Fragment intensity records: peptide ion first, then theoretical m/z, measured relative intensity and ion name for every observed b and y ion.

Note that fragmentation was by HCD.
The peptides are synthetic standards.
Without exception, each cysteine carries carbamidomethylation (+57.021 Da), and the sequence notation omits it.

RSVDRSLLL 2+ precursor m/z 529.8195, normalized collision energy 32
132.1019=27 y1
244.1404=6 b2
245.1860=41 y2
307.6721=43 b5 2+
343.2088=6 b3
351.1881=29 b6 2+
407.7301=36 b7 2+
458.2358=100 b4
464.2722=81 b8 2+
601.4032=96 y5
614.3369=3 b5
716.4301=9 y6
815.4985=19 y7
902.5306=78 y8

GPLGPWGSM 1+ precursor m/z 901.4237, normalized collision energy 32
150.0583=10 y1
155.0815=26 b2
480.1911=19 y4
577.2439=100 y5
608.3191=34 b6
634.2654=59 y6
665.3406=17 b7
844.4022=20 y8

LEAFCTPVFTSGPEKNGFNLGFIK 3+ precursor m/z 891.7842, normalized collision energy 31
147.1128=10 y1
204.1363=2 y3 2+
243.1339=100 b2
260.1969=11 y2
314.1711=54 b3
407.2653=5 y3
461.2395=13 b4
464.2867=14 y4
577.3708=3 y5
682.3721=3 y12 2+
691.4138=3 y6
710.8828=5 y13 2+
754.3988=7 y14 2+
804.9227=7 y15 2+
878.4568=21 y16 2+
895.5036=8 y8
927.9911=6 y17 2+
976.5175=75 y18 2+
1009.5466=8 y9
1027.0413=32 y19 2+
1107.0566=22 y20 2+
1137.6415=4 y10
1180.5908=12 y21 2+
1216.1094=16 y22 2+
1280.6306=6 y23 2+
1363.7368=8 y12
1420.7583=9 y13
1507.7904=9 y14
1608.8380=9 y15
1755.9065=3 y16

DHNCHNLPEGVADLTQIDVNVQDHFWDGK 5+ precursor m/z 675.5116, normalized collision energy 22
147.1128=1 y1
204.1343=5 y2
253.0931=1 b2
319.1612=1 y3
389.6379=3 b6 2+
446.1799=5 b7 2+
487.2055=2 b13 3+
524.9001=7 b14 3+
524.9196=7 y13 3+
558.5827=15 b15 3+
566.2645=2 y9 2+
567.6058=6 y14 3+
587.7383=6 b10 2+
601.2883=17 y15 3+
623.2860=11 y10 2+
637.2726=13 b11 2+
638.9830=2 y16 3+
672.8202=8 y11 2+
730.3046=100 b13 2+
786.8757=69 y13 2+
789.3679=2 y6
837.3705=10 b15 2+
850.9050=26 y14 2+
891.3526=4 b7
901.3997=23 b16 2+
901.4288=23 y15 2+
904.3948=2 y7
908.0806=1 b24 3+
1015.4553=3 b18 2+
1032.4534=1 y8